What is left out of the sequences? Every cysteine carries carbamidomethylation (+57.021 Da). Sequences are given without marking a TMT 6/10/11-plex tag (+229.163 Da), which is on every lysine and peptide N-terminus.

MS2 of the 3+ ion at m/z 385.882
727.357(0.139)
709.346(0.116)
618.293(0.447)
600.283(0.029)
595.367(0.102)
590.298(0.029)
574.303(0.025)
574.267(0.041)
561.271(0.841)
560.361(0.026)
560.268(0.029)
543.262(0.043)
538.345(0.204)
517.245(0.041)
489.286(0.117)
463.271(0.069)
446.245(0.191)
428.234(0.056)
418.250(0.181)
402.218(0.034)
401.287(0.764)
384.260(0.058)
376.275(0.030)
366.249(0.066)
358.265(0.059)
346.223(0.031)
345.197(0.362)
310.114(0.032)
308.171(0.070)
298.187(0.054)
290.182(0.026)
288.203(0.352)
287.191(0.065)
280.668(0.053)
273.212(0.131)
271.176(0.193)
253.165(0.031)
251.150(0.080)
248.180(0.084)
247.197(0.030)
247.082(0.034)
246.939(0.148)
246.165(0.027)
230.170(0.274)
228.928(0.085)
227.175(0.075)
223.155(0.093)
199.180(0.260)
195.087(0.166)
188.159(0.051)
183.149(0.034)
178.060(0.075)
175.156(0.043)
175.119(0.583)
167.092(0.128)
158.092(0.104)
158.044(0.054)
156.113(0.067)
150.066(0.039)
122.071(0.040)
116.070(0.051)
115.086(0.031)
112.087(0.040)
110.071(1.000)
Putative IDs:
- DTDGHLIR [99%]
Formula: C46[13C]4H83N14[15N]O16; Monoisotopic mass: 1154.6247 Da; Matched intensity: 77%; Bond coverage: 7 of 7; Taxon: Mus musculus
Ion assignments: 175.119 y_1; 288.203 y_2; 401.287 y_3; 538.345 y_4; 595.367 y_5; 298.187 y_5++; 345.197 b_1; 446.245 b_2; 561.271 b_3; 618.293 b_4; 158.092 y_1-NH3; 271.176 y_2-NH3; 384.260 y_3-NH3; 428.234 b_2-H2O; 543.262 b_3-H2O; 600.283 b_4-H2O; 418.250 a_2; 590.298 a_4; 167.092 int GH-CO; 195.087 int GH; 199.180 int LI-CO; 223.155 int HL-CO; 227.175 int LI; 251.150 int HL; 308.171 int GHL; 310.114 int DGH; 110.071 immonium H; 112.087 immonium R-NH3; 230.170 tag ion

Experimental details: Origin (species): Mus musculus. Sample conditions: strain: C57BL/6J; genotype: wild type. The digesting enzyme was trypsin. Instrument = Orbitrap Fusion Lumos.